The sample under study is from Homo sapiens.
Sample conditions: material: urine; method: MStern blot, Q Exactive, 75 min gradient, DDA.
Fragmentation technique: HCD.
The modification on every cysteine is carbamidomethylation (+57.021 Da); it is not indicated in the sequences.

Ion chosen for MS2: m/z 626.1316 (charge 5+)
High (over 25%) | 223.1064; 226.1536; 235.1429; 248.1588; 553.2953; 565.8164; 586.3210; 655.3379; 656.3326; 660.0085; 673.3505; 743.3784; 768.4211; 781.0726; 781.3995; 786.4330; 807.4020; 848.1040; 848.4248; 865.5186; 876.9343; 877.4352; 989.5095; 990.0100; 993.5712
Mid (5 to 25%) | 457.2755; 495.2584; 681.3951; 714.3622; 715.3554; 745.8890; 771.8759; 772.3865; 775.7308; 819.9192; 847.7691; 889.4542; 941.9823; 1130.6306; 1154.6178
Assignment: KTNLESILSYPKDFTCVHQALKGFTTK - 99%
Theoretical neutral mass: 3125.6220 Da; Share of listed intensity explained: 73%; Cleavages seen: 15 of 26; Source protein: Plasma protease C1 inhibitor (SERPING1, P05155); Measured neutral mass: 3125.622 Da; Stretches of unproven order: K1-L4, P11-K12, D13-F14, T15-V17, A20-L21, G23-T25, T26-K27
Identified fragments: 990.0100 b17-H2O++, 660.0085 y17+++, 673.3505 b6+, 786.4330 b7+, 989.5095 y17++, 877.4352 y15++ iso1, 743.3784 y19+++, 655.3379 b6-H2O+, 553.2953 y5+, 865.5186 y8+, 781.0726 y20+++, 768.4211 b7-H2O+, 565.8164 y10++, 876.9343 y15++, 226.1536 int. PK, 993.5712 y9+, 656.3326 b6-NH3+, 586.3210 b5+, 248.1588 y2+, 848.1040 y22+++ iso1, 1130.6306 y10+, 457.2755 b4+, 714.3622 y18+++, 681.3951 y6+, 745.8890 y13++, 847.7691 y22+++